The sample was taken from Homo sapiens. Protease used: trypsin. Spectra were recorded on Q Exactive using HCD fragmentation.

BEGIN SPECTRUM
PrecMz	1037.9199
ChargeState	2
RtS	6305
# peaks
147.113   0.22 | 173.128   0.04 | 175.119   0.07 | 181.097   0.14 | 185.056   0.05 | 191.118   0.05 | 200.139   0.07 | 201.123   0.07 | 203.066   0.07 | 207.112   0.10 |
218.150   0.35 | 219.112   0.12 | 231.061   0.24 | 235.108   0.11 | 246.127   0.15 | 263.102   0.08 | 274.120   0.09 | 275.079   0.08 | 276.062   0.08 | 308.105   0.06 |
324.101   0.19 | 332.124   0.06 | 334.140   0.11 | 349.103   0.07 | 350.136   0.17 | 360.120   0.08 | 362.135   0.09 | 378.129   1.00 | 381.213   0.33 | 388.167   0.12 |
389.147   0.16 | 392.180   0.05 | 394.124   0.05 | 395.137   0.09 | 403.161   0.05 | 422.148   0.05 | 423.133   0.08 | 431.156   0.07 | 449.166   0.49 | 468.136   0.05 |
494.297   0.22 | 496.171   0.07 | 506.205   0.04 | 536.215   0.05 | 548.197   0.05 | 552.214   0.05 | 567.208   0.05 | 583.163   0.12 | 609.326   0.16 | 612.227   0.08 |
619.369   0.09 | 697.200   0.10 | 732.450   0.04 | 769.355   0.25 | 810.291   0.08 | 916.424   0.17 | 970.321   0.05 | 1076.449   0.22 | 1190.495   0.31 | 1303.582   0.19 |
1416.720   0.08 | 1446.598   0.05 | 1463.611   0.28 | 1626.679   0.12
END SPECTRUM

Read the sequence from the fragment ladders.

The precursor is at m/z 1037.9199, its charge is 2+, and its neutral mass is 2073.825 Da.

y ladder, starting at 19.018 for water plus a proton, read from the C-terminus:
y1 147.113: +128.095 = K
y2 218.150: +71.037 = A
y3 381.213: +163.063 = Y
y4 494.297: +113.084 = L/I
y5 609.326: +115.029 = D
y6 769.355: +160.029 = C(+57.02)
y7 916.424: +147.069 = F
y8 1076.449: +160.025 = C(+57.02)
y9 1190.495: +114.046 = N
y10 1303.582: +113.087 = L/I
y11 1463.611: +160.029 = C(+57.02)
y12 1626.679: +163.068 = Y
Delta (MH+ - last y): 448.15 = residues left unassigned

b series, reading in from the N-terminus, initial value a proton (1.007):
b2 231.061: +230.054 = tentatively D + D
b3 378.129: +147.068 = F
b4 449.166: +71.037 = A
b5 612.227: +163.061 = Y

That gives (230.054 Da)FAYC(+57.02)LNC(+57.02)FC(+57.02)DLYAK; these steps do not settle the rest. I and L are not distinguished.

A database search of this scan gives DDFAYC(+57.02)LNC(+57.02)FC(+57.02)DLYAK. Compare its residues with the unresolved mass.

Gap 230.054 -> DD (230.054)
The peptide's calculated mass is 2073.827 Da.

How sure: 99%
Fragment matches:
147.113 → y1
191.118 → FA-CO internal
200.139 → y2-H2O
201.123 → y2-NH3
203.066 → a2
207.112 → AY-CO internal
218.150 → y2
219.112 → FA internal
231.061 → b2
235.108 → AY internal
246.127 → C(+57.02)L-CO internal
263.102 → DF internal
274.120 → C(+57.02)L internal
275.079 → NC(+57.02) internal
276.062 → C(+57.02)D internal
308.105 → C(+57.02)F internal
324.101 → YC(+57.02) internal
334.140 → DFA internal
350.136 → a3
360.120 → b3-H2O
378.129 → b3
381.213 → y3
388.167 → C(+57.02)LN internal
389.147 → C(+57.02)DL internal
392.180 → DLY internal
395.137 → AYC(+57.02) internal
422.148 → NC(+57.02)F internal
423.133 → FC(+57.02)D internal
431.156 → b4-H2O
449.166 → b4
468.136 → C(+57.02)FC(+57.02) internal
494.297 → y4
536.215 → FC(+57.02)DL internal
548.197 → C(+57.02)LNC(+57.02) internal
552.214 → C(+57.02)DLY internal
583.163 → C(+57.02)FC(+57.02)D internal
609.326 → y5
612.227 → b5
769.355 → y6
916.424 → y7
1076.449 → y8
1190.495 → y9
1303.582 → y10
1463.611 → y11
1626.679 → y12